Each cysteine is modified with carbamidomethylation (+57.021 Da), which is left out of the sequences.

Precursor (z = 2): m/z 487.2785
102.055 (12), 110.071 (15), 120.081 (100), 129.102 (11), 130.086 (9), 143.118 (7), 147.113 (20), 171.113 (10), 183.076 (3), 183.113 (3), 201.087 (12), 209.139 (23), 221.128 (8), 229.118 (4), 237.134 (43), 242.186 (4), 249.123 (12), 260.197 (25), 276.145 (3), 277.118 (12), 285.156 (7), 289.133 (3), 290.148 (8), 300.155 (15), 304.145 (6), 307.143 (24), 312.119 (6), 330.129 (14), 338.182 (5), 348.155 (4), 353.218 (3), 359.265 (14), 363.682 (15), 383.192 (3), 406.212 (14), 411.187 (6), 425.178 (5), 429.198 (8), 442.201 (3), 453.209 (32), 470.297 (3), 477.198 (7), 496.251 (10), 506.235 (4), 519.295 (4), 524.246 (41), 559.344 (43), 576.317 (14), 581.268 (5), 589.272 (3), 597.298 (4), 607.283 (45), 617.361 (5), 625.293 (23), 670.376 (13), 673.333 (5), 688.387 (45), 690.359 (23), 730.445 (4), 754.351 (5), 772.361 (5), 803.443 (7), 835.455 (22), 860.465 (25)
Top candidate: LGLNGLVCK
Match probability: 0.99
Runners-up: -
Modified residues: only the fixed ones; Mass error: -0.2 ppm; Bond coverage: 8 of 8; Observed mass: 972.542 Da
Annotation:
mz,ion
147.11,y(1)
307.14,y(2)
406.21,y(3)
519.30,y(4)
576.32,y(5)
690.36,y(6)
803.44,y(7)
860.47,y(8)
171.11,b(2)
129.10,y(1)-H2O
130.09,y(1)-NH3
289.13,y(2)-H2O
673.33,y(6)-NH3
143.12,a(2)
Another precursor seems to contribute: HVTDATFEAEVLK (3+), giving b(2) 237.13, y(2) 260.20, b(3) 338.18, y(3) 359.27, b(4) 453.21, b(5) 524.25, y(5) 559.34, b(6) 625.29, y(6) 688.39, b(7) 772.36, y(7) 835.46

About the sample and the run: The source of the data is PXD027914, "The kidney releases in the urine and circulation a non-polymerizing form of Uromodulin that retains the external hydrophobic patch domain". Immunoprecipitation with anti-THP+EHP antibody; urea denaturation, TCEP reduction, chloroacetamide alkylation, PNGase F deglycosylation, trypsin/LysC or chymotrypsin digestion, C18 cleanup; Orbitrap Fusion Lumos (CID or EThcD) or Exploris 480 with FAIMS. The sample: organism: Homo sapiens; method: Orbitrap Fusion Lumos, trypsin digest, EThcD. Digestion of the proteins employed trypsin. Fragmentation mode: HCD.